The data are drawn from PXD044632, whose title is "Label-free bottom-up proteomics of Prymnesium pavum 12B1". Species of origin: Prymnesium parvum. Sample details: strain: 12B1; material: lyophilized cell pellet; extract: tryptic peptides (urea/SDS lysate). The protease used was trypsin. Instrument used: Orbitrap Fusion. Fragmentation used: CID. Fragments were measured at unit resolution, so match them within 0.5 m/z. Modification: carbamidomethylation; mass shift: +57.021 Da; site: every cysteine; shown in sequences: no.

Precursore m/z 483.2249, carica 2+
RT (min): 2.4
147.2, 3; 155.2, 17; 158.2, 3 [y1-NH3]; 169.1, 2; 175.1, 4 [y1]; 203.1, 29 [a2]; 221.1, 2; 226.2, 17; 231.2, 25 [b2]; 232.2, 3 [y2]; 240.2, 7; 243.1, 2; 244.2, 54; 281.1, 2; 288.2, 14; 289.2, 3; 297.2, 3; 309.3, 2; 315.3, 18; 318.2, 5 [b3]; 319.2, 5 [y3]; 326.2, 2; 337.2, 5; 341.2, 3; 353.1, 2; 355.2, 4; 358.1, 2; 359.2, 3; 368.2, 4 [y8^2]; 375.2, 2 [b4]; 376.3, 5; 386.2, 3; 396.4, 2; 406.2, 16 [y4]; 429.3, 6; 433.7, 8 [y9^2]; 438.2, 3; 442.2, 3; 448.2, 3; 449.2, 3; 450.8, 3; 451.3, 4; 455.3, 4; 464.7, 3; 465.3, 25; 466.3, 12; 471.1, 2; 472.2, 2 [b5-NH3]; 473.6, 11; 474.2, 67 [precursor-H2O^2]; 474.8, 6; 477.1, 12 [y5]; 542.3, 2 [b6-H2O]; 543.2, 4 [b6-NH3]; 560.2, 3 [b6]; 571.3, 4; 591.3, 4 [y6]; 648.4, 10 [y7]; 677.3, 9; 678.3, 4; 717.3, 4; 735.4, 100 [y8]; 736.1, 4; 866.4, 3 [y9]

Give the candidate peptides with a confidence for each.
1. VMSGNASSGR | almost certain

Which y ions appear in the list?
y1, y2, y3, y4, y5, y6, y7, y8 and y9.